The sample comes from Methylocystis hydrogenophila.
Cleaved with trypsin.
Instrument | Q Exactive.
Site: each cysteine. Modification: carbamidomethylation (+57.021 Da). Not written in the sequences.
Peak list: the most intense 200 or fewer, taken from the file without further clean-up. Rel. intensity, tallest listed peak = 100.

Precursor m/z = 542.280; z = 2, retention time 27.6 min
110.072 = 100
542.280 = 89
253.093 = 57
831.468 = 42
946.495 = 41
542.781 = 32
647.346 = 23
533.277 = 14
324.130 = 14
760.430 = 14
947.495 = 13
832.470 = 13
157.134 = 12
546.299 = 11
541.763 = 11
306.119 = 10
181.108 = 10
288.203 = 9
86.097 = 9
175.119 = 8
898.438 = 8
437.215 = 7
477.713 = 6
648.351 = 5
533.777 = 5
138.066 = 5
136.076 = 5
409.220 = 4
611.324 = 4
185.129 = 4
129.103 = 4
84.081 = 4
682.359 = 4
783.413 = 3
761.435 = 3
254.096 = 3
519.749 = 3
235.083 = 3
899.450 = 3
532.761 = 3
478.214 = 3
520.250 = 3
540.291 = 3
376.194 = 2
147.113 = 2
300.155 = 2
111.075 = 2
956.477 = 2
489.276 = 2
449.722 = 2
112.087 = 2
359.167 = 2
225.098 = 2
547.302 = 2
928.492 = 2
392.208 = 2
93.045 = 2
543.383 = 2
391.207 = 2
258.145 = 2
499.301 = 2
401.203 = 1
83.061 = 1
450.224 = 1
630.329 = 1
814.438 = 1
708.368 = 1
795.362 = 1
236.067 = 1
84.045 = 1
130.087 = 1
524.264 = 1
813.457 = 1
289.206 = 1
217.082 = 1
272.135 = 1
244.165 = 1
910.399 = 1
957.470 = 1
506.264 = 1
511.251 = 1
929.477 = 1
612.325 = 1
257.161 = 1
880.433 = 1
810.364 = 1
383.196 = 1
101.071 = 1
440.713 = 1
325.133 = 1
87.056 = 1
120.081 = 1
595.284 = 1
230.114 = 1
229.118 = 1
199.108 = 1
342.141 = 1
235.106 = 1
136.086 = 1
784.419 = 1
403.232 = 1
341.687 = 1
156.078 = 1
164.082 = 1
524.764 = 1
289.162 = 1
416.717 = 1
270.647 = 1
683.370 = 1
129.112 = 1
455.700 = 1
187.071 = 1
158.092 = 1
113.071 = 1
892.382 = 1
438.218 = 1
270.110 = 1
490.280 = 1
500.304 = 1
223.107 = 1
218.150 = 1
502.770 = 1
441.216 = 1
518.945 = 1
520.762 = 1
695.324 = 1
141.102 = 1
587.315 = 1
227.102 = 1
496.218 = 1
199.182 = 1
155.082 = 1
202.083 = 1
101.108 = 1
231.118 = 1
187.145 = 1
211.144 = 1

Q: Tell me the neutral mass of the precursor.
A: 1082.545 Da, calculated as (m/z − 1.00728) × 2.

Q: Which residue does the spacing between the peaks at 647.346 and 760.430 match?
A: A residue mass of 113.084, that of leucine or isoleucine (L/I), matches the observed gap of 113.084.

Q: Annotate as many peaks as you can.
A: 175.119 (y1); 289.162 (y2); 376.194 (y3); 489.276 (y4); 546.299 (y5); 647.346 (y6); 760.430 (y7); 831.468 (y8); 946.495 (y9); 253.093 (b2); 324.130 (b3); 437.215 (b4); 595.284 (b6); 708.368 (b7); 158.092 (y1-NH3); 272.135 (y2-NH3); 359.167 (y3-NH3); 813.457 (y8-H2O); 814.438 (y8-NH3); 928.492 (y9-H2O); 235.083 (b2-H2O); 306.119 (b3-H2O); 225.098 (a2); 409.220 (a4); 533.277 (parent-H2O++); 542.280 (parent++); 157.134 (internal-AL-CO); 185.129 (internal-AL); 187.071 (internal-DA); 202.083 (internal-SN); 258.145 (internal-GLS); 300.155 (internal-DAL); 401.203 (internal-DALT); 86.097 (immonium L/I); 87.056 (immonium N); 110.072 (immonium H); 112.087 (immonium R-NH3); 129.112 (immonium R); 111.075 (immonium H isotope); 254.096 (b2 isotope); 325.133 (b3 isotope); 438.218 (b4 isotope); 490.280 (y4 isotope); 533.777 (parent-H2O++ isotope); 542.781 (parent++ isotope); 547.302 (y5 isotope); 648.351 (y6 isotope); 761.435 (y7 isotope); 832.470 (y8 isotope); 947.495 (y9 isotope)

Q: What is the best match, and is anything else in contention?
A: HDALTGLSNR (confidence 99%)

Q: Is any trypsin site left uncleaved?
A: No.

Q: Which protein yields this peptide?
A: GGDEF domain-containing protein (F7D13_15565, A0ABX6ELD5, Methylocystis rosea), residues 220 to 229 (not unique: other genes encoding it, 1).

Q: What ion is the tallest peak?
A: For m/z 110.072, the assignment is immonium H: the immonium ion of histidine.